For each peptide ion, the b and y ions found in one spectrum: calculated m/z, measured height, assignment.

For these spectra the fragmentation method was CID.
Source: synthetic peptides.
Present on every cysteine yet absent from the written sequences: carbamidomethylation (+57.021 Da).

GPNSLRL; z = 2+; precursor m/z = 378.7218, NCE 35
625.342|26 = b6
602.362|100 = y5
488.319|96 = y4
469.241|4 = b5
401.287|49 = y3
356.156|28 = b4
350.211|46 = y6 2+
313.174|22 = b6 2+
301.685|12 = y5 2+
288.203|28 = y2
269.124|7 = b3
155.081|28 = b2
132.102|9 = y1

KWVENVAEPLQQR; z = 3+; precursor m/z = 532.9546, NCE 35
956.484|29 = b8
841.453|8 = y7
827.441|15 = b7
770.416|27 = y6
756.404|29 = b6
734.881|2 = y12 2+
711.872|3 = b12 2+
657.336|10 = b5
647.843|6 = b11 2+
641.373|95 = y5
592.307|1 = y10 2+
583.814|4 = b10 2+
544.320|7 = y4
543.293|4 = b4
527.272|4 = b9 2+
478.745|51 = b8 2+
470.764|12 = y8 2+
431.236|16 = y3
421.230|11 = y7 2+
414.250|52 = b3
385.711|11 = y6 2+
378.706|16 = b6 2+
329.171|4 = b5 2+
321.190|100 = y5 2+
315.182|1 = b2
303.178|10 = y2
272.150|2 = b4 2+
207.629|1 = b3 2+
175.119|4 = y1

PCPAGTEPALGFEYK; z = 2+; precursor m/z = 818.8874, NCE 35
1490.662|1 = b14
1379.684|100 = y13
1327.599|5 = b13
1282.631|3 = y12
1211.594|16 = y11
1198.556|3 = b12
1154.573|7 = y10
1053.525|10 = y9
994.466|5 = b10
924.483|33 = y8
881.382|2 = b9
810.345|7 = b8
770.361|16 = y14 2+
756.393|4 = y6
713.292|9 = b7
690.346|51 = y13 2+
643.309|8 = y5
586.287|2 = y4
584.250|5 = b6
483.202|3 = b5
439.219|2 = y3
426.181|4 = b4
355.143|1 = b3
310.176|4 = y2
258.091|17 = b2

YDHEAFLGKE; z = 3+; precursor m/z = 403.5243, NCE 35
933.410|1 = b8
876.389|2 = b7
763.305|30 = b6
664.366|1 = y6
616.236|21 = b5
593.329|16 = y5
545.199|4 = b4
531.256|26 = b9 2+
523.251|27 = y9 2+
467.209|44 = b8 2+
465.738|8 = y8 2+
446.261|87 = y4
438.698|14 = b7 2+
416.156|17 = b3
397.208|5 = y7 2+
382.156|37 = b6 2+
333.177|100 = y3
332.687|2 = y6 2+
308.622|16 = b5 2+
297.168|20 = y5 2+
279.098|2 = b2
276.155|5 = y2
273.103|2 = b4 2+
223.634|25 = y4 2+
148.060|7 = y1

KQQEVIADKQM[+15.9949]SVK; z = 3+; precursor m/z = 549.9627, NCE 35
1040.573|2 = b9
1035.550|4 = y9
922.466|17 = y8
912.479|17 = b8
851.429|15 = y7
797.452|9 = b7
760.393|100 = y13 2+
751.388|91 = b13 2+
736.402|11 = y6
726.414|20 = b6
701.853|7 = b12 2+
696.364|33 = y12 2+
658.337|4 = b11 2+
632.334|9 = y11 2+
613.330|24 = b5
608.307|17 = y5
567.813|15 = y10 2+
518.279|17 = y9 2+
514.262|15 = b4
480.249|9 = y4
461.737|13 = y8 2+
426.218|9 = y7 2+
385.219|7 = b3
368.705|30 = y6 2+
333.213|2 = y3
257.161|2 = b2

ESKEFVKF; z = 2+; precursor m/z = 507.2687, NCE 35
848.451|40 = b7
720.356|40 = b6
669.361|20 = y5
474.219|20 = b4
442.747|100 = y7 2+
424.729|60 = b7 2+
294.181|80 = y2
166.086|40 = y1

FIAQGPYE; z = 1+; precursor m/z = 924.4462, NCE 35
777.393|36 = b7
664.294|100 = y6
614.330|2 = b6
593.257|87 = y5
517.277|30 = b5
465.198|92 = y4
460.255|12 = b4
408.177|35 = y3
332.197|2 = b3
311.124|4 = y2
261.160|2 = b2

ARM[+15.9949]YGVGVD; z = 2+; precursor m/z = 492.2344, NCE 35
850.424|5 = b8
751.356|15 = b7
694.334|24 = b6
609.288|1 = y6
595.266|3 = b5
538.244|3 = b4
446.225|3 = y5
425.716|100 = b8 2+
389.203|2 = y4
376.181|6 = b7 2+
375.181|2 = b3
290.135|6 = y3
233.113|3 = y2

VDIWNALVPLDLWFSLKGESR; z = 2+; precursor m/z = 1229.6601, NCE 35
1945.054|1 = y17
1831.011|3 = y16
1759.974|6 = y15
1646.890|20 = y14
1547.822|100 = y13
1450.769|1 = y12
1337.685|3 = y11
1222.658|5 = y10
1122.612|10 = y19 2+
1109.574|4 = y9
1099.088|6 = b19 2+
1066.070|2 = y18 2+
973.031|1 = y17 2+
923.495|3 = y8
911.499|9 = b8
812.430|5 = b7
776.426|3 = y7
774.414|1 = y13 2+
699.346|3 = b6
611.833|1 = y10 2+
448.215|2 = y4

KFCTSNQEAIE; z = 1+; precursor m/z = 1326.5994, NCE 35
1198.505|3 = y10
1179.546|100 = b10
1066.462|26 = b9
1051.436|4 = y9
995.425|21 = b8
866.383|8 = b7
738.324|5 = b6
703.326|3 = y6
624.281|2 = b5

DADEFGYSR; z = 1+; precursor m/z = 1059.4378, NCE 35
944.411|87 = y8
873.374|7 = y7
798.294|1 = b7
758.347|100 = y6
629.304|33 = y5
482.236|2 = y4
425.214|1 = y3

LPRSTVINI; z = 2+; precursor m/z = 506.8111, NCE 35
899.531|2 = y8
881.520|14 = b8
802.478|1 = y7
767.477|89 = b7
654.393|38 = b6
555.325|2 = b5
450.269|8 = y8 2+
441.264|100 = b8 2+
384.242|12 = b7 2+
367.245|4 = b3
359.229|13 = y3
327.700|1 = b6 2+
246.145|35 = y2
211.144|2 = b2

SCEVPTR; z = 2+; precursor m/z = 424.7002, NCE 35
601.330|100 = y5
476.181|34 = b4
472.288|32 = y4
381.184|9 = y6 2+
377.113|25 = b3
373.219|69 = y3
248.070|46 = b2
175.119|1 = y1